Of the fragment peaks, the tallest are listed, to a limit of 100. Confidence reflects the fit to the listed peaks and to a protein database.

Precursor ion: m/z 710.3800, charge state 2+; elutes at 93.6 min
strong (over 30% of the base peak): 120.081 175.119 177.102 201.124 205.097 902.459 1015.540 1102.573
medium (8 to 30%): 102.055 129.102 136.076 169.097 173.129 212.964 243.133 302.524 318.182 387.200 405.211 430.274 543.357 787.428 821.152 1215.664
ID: GFLSLDDEIAAIR
ID confidence: high
Molecular formula: C63H102N16O21 | Monoisotopic mass: 1418.7405 Da | Mass error: +3.5 ppm | Bond coverage: 8 of 12 | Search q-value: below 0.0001
Explained peaks: 1102.57 is y10, 177.10 is a2, 902.46 is y8, 120.08 is immonium F, 205.10 is b2, 175.12 is y1, 1015.54 is y9, 201.12 is int LS, 787.43 is y7, 173.13 is int LS-CO, 387.20 is b4-H2O, 1215.66 is y11, 243.13 is int EI, 405.21 is b4, 543.36 is y5, 430.27 is y4, 102.06 is immonium E, 318.18 is b3

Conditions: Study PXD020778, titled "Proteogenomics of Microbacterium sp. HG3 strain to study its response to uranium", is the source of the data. The material is from Microbacterium sp. Recorded for this sample: strain: HG3. Digest: trypsin. Data were collected on Q Exactive HF.